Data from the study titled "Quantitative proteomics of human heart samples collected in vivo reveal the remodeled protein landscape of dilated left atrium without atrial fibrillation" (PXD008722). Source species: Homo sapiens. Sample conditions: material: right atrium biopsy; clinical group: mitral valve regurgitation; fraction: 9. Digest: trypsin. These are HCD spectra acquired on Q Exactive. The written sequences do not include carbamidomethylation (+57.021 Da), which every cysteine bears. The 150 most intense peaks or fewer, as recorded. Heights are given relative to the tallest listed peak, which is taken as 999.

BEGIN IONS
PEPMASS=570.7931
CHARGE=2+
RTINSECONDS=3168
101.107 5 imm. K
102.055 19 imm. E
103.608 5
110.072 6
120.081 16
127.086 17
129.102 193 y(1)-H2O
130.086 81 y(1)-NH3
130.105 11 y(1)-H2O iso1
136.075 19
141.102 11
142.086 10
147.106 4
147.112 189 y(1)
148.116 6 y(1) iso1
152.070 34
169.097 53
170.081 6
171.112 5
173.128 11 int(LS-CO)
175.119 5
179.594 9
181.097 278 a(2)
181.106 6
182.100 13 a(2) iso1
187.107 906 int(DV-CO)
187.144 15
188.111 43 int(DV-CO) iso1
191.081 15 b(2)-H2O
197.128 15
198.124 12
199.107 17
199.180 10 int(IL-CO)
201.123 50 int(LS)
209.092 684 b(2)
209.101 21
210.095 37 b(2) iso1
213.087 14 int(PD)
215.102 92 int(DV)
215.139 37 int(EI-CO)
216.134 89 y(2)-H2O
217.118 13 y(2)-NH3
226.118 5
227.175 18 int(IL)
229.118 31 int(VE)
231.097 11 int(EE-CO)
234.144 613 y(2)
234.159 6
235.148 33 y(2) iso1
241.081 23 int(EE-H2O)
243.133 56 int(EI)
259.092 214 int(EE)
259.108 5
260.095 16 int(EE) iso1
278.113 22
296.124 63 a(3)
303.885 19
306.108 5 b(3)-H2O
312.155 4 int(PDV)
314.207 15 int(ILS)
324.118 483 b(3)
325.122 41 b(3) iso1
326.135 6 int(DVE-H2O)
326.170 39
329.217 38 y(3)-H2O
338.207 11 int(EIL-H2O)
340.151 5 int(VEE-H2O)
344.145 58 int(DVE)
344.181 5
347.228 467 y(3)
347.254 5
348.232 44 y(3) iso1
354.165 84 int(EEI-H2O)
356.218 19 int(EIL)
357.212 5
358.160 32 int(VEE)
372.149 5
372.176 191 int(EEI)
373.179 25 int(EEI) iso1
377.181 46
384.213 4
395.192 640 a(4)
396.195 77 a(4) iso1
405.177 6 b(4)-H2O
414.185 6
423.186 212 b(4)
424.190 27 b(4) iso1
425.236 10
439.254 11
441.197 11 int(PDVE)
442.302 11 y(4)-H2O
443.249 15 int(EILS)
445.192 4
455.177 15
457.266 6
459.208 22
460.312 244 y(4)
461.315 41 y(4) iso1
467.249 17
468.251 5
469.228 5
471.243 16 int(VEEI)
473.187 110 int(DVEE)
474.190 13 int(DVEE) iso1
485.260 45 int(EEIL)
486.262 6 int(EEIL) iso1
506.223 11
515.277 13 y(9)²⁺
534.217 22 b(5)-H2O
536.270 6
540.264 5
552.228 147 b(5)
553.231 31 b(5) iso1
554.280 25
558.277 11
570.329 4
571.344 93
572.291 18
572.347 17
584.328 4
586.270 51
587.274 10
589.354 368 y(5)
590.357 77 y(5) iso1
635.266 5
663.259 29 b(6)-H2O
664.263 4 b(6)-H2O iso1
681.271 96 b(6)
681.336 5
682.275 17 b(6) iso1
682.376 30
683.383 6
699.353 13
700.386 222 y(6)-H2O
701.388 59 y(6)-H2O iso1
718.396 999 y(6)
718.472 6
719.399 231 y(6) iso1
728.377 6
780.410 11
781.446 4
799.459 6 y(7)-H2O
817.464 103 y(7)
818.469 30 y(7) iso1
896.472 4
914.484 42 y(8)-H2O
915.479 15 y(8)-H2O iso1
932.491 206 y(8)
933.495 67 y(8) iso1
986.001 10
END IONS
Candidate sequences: {"[Gln->pyro-Glu]-QPDVEEILSK": "almost certain"}
Error: +0.5 ppm | Intensity explained: 91% | Bond coverage: 9 of 9 | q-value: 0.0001 | Protein: Dystrophin (DMD, P11532) | Residues: 2376-2385 | Protein's organism: Homo sapiens | Neutral mass: 1139.572 Da | Residues the ladder does not order: none